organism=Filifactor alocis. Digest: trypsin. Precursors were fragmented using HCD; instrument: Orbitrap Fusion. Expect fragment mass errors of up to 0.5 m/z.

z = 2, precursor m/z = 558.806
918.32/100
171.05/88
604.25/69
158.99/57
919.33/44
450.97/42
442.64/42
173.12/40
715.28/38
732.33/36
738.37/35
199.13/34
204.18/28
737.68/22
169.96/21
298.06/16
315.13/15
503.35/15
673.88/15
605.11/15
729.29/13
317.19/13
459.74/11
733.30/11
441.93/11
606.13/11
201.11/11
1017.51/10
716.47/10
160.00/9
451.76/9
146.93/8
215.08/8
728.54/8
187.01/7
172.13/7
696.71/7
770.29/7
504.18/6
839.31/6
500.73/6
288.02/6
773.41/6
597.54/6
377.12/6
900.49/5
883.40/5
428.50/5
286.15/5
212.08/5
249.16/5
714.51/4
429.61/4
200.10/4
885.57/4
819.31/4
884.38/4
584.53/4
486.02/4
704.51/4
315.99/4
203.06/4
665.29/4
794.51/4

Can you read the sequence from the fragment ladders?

Precursor m/z 558.806, charge 2+, neutral mass 1115.597 Da.

Reading from the C-terminal end, the y series starts at water plus a proton (19.018):
y1 146.93: +127.91 = K/Q
y2 204.18: +57.25 = G
y3 317.19: +113.01 = L/I
y 503.35: +186.16 = a gap consistent with W, or A + D, or E + G, or S + V
y 604.25: +100.90 = T
y 732.33: +128.08 = K/Q
y 918.32: +185.99 = W
y 1017.51: +99.19 = V
Spacing between the final y ion and MH+: 99.09 = V

That gives VVW(K/Q)T<gap 186.16>LG(K/Q); these steps do not settle the rest. L = Leu or Ile.

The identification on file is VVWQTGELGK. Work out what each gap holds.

The gap of 186.16 is GE, calculated 186.064.
Peptide mass: 1115.598 Da (calculated).

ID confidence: 0.99
Matched peaks: 146.93: y1 | 204.18: y2 | 317.19: y3 | 503.35: y5 | 604.25: y6 | 732.33: y7 | 918.32: y8 | 459.74: y8^2 | 1017.51: y9 | 199.13: b2 | 187.01: y2-NH3 | 900.49: y8-H2O | 171.05: a2 | 158.99: W immonium | 504.18: y5 isotope | 605.11: y6 isotope | 733.30: y7 isotope | 919.33: y8 isotope